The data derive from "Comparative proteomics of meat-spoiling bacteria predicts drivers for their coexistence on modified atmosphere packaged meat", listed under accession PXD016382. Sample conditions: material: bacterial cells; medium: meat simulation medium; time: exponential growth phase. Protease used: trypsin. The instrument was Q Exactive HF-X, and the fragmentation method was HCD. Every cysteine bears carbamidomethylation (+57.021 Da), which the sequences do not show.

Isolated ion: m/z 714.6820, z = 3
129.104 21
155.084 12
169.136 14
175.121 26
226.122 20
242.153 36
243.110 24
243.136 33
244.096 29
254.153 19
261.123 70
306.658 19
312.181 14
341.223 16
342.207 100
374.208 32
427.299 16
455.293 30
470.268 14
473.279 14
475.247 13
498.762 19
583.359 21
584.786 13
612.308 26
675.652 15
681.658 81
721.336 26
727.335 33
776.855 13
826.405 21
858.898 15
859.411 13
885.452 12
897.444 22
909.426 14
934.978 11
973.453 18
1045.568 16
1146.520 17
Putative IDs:
* VPGATFQGTN(deam)GDVAVDHYHR (95%)
Monoisotopic mass: 2140.9926 Da | Mass error: +14.7 ppm | Backbone bonds with an ion: 15 of 19 | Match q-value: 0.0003 | Protein: Glycoside hydrolase family 1 protein (RAK27_02390, A0AAW9JXT4) | Position in protein: 44-63 | Precursor neutral mass: 2141.024 Da | Order not shown by the fragments: F6-Q7, G8-N10, G11-D12
Fragment ions: y1 175.12 | y2 312.18 | y3 475.25 | y4 612.31 | y4 2+ 306.66 | y5 727.34 | y6 826.41 | y7 897.44 | y8 2+ 498.76 | y10 2+ 584.79 | y13 2+ 721.34 | y15 2+ 858.90 | y16 2+ 909.43 | y18 2+ 973.45 | y19 3+ 681.66 | b3 254.15 | b12 1146.52 | y14-NH3 2+ 776.86 | a2 169.14 | int. PGA 226.12